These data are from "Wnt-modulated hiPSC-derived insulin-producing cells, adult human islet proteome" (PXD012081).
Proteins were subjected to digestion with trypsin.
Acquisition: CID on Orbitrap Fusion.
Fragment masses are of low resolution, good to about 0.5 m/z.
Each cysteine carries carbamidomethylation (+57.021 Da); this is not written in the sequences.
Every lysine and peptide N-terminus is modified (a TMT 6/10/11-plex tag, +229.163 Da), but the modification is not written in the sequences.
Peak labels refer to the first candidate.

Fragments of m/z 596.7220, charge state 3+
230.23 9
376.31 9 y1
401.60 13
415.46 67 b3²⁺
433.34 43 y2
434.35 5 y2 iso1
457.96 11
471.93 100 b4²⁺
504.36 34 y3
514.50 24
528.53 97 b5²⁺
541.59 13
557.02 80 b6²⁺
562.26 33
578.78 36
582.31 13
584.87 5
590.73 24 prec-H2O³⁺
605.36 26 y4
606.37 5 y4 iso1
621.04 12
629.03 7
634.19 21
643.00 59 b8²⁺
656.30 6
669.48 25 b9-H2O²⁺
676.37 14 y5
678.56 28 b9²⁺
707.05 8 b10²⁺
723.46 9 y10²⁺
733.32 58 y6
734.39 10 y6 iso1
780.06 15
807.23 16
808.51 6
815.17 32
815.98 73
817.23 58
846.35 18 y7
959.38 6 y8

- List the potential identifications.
  LKELIGATAGK
Est. probability: 99%

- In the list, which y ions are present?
  y1, y2, y3, y4, y5, y6, y7, y8 and y10.

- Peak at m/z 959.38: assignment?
  m/z 959.38 is identified as y8, representing the last 8 residues (LIGATAGK), charge 1+.

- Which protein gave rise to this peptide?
  Argininosuccinate lyase (ASL, P04424), residues 96 to 106.